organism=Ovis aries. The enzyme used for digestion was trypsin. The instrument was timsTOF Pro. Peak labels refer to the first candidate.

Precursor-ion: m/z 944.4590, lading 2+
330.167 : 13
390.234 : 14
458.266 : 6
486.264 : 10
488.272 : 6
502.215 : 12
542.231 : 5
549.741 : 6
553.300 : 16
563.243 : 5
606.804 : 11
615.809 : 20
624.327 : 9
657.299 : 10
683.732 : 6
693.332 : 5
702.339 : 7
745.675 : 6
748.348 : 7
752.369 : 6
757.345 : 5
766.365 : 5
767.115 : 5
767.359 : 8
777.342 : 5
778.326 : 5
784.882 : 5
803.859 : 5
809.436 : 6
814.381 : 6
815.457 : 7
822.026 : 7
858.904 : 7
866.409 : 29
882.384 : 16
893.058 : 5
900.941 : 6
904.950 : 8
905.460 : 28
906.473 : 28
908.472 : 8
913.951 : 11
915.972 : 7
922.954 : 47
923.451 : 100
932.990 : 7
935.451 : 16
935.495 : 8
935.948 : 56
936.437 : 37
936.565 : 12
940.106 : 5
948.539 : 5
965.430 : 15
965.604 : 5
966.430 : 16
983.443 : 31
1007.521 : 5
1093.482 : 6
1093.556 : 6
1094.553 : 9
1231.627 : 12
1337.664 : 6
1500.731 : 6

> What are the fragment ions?
390.23: y_4
553.30: y_5
624.33: y_6
905.46: y_9
1093.56: y_11
615.81: y_12 2+
766.37: y_15 2+
866.41: y_17 2+
486.26: b_4
882.38: b_8
983.44: b_9
606.80: y_12-H2O 2+
693.33: y_14-NH3 2+
757.35: y_15-H2O 2+
814.38: y_16-NH3 2+
777.34: b_7-H2O
965.43: b_9-H2O
935.45: p-H2O 2+
935.95: p-NH3 2+
330.17: int. SLE
563.24: int. PSAYGS
966.43: b_9-H2O isotope

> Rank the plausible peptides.
[+43.0058]-LSLEGDHSTPPSAYGSVK
Posterior probability: 85%
Runners-up: another sequence or form (15%)

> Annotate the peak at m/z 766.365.
The ion y_15 2+ accounts for m/z 766.365: the last 15 residues (EGDHSTPPSAYGSVK), charge 2+.

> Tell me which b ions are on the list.
b4, b8 and b9.